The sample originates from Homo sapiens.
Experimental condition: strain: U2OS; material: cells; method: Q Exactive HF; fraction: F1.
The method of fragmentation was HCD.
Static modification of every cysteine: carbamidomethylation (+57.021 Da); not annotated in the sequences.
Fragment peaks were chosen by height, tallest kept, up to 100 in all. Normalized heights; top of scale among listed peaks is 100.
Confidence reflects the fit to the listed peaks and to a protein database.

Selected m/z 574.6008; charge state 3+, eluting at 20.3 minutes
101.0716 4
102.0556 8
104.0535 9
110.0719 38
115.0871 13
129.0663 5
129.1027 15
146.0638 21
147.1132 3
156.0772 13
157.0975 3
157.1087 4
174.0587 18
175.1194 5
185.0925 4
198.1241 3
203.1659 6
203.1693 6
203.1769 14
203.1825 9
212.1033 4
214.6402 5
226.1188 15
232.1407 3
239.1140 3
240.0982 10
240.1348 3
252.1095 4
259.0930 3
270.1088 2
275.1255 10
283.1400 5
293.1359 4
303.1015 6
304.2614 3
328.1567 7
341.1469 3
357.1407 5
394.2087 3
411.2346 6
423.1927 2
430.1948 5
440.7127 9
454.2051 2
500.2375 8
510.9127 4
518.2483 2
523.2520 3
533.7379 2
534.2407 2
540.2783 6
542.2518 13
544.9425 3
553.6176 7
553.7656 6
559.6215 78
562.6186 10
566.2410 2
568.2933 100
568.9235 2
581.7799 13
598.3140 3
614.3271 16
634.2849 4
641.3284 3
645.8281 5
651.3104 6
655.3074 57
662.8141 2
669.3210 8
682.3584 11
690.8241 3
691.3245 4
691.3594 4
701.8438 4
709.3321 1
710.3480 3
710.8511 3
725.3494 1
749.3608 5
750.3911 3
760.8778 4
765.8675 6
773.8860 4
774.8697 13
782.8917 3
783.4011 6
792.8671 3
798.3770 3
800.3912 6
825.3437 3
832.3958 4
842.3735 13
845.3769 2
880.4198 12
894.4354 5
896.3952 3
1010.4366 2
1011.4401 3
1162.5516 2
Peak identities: 156.0772: y1 +H | 293.1359: y2 +H | 430.1948: y3 +H | 655.3074: y5 +PQ | 328.1567: y5 2+ | 880.4198: y7 +PQ | 440.7127: y7 2+ | 1162.5516: y10 +PGQ | 581.7799: y10 2+ | 645.8281: y11 2+ +K | 710.3480: y12 2+ +E | 774.8697: y13 2+ +E | 174.0587: b1 +[+42.0106]-M | 303.1015: b2 +E | 842.3735: b7 | 534.2407: b9 2+ +PQ | 275.1255: y2-H2O | 765.8675: y13-H2O 2+ | 825.3437: b7-NH3 | 146.0638: a1 | 568.9235: prec-NH3 3+ | 283.1400: internal PGQ | 411.2346: internal KPGQ | 500.2375: internal PQHH | 725.3494: internal PQPQHH | 101.0716: immonium Q | 102.0556: immonium E | 104.0535: immonium M | 110.0719: immonium H | 710.8511: y12 2+ 13C
Top hit: [+42.0106]-MEEKPGQPQPQHHH
Confidence: 0.99
Modified residues: acetylation on the N-terminus
Monoisotopic mass: 1720.7740 Da
Precursor error: +3.8 ppm
Explained intensity: 37%